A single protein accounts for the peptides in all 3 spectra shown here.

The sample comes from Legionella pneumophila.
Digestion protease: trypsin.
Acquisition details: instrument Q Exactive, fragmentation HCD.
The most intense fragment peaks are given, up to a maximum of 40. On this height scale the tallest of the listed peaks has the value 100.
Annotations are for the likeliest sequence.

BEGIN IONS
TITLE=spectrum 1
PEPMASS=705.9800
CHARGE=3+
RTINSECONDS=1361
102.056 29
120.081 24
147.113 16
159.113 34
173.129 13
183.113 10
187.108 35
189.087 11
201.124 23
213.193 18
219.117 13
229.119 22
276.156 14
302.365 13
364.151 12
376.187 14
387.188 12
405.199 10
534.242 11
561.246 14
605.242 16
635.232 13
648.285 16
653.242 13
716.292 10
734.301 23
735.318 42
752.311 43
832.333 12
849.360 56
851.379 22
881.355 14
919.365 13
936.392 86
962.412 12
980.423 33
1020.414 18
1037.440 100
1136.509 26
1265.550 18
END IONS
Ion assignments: 147.11 -> y1, 276.16 -> y2, 405.20 -> y3, 534.24 -> y4, 648.29 -> y5, 735.32 -> y6, 849.36 -> y7, 936.39 -> y8, 1037.44 -> y9, 1136.51 -> y10, 1265.55 -> y11, 187.11 -> b2, 605.24 -> b6, 752.31 -> b7, 851.38 -> b8, 980.42 -> b9, 387.19 -> y3-H2O, 832.33 -> y7-NH3, 919.37 -> y8-NH3, 1020.41 -> y9-NH3, 734.30 -> b7-H2O, 962.41 -> b9-H2O, 159.11 -> a2, 173.13 -> int(VT-CO), 183.11 -> int(VT-H2O), 189.09 -> int(TS), 201.12 -> int(VT), 229.12 -> int(VE), 364.15 -> int(SEF), 376.19 -> int(EFV), 102.06 -> immonium E, 120.08 -> immonium F
Possible identities:
  VSSDSEFVEVTSNSNEEEK (confidence 99%)

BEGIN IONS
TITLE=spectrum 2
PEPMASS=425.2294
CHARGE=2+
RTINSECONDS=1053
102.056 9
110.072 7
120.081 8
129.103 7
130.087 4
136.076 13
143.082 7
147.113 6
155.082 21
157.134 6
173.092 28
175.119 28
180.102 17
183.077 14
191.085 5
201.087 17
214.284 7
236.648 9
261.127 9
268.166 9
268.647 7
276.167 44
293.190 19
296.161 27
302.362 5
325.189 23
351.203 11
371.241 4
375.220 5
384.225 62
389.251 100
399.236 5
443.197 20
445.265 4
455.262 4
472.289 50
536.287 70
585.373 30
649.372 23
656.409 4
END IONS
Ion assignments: 175.12 -> y1, 276.17 -> y2, 389.25 -> y3, 536.29 -> y4, 268.65 -> y4++, 649.37 -> y5, 325.19 -> y5++, 201.09 -> b2, 371.24 -> y3-H2O, 472.29 -> y4-CH4SO, 236.65 -> y4-CH4SO++, 585.37 -> y5-CH4SO, 293.19 -> y5-CH4SO++, 656.41 -> y6-CH4SO, 183.08 -> b2-H2O, 296.16 -> b3-H2O, 443.20 -> b4-H2O, 102.06 -> a1, 173.09 -> a2, 261.13 -> int(LM[+15.9949])
Possible identities:
  EALM[+15.9949]LTR (confidence 99%)

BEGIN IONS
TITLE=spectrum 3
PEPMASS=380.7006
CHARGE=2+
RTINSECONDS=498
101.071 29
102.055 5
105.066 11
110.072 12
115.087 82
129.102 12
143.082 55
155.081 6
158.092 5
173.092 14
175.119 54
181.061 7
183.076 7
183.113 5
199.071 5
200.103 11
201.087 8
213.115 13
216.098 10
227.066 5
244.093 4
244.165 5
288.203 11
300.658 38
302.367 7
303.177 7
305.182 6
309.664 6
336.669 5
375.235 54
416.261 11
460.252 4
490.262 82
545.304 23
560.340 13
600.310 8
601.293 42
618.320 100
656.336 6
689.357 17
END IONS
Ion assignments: 175.12 -> y1, 288.20 -> y2, 375.24 -> y3, 490.26 -> y4, 618.32 -> y5, 309.66 -> y5++, 689.36 -> y6, 143.08 -> b2, 158.09 -> y1-NH3, 600.31 -> y5-H2O, 601.29 -> y5-NH3, 300.66 -> y5-H2O++, 336.67 -> y6-NH3++, 115.09 -> a2, 200.10 -> int(AQ), 216.10 -> int(QD-CO), 244.09 -> int(QD), 101.07 -> immonium Q
Possible identities:
  AAQDSIR (confidence 99%)

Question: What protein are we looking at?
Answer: Small ribosomal subunit protein uS2 (rpsB, Q5ZUS8).

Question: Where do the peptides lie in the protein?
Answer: AAQDSIR (75-81), EALMLTR (133-139), VSSDSEFVEVTSNSNEEEK (233-251).

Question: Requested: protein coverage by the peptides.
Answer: Sequence coverage is 13% (33 of 254 residues).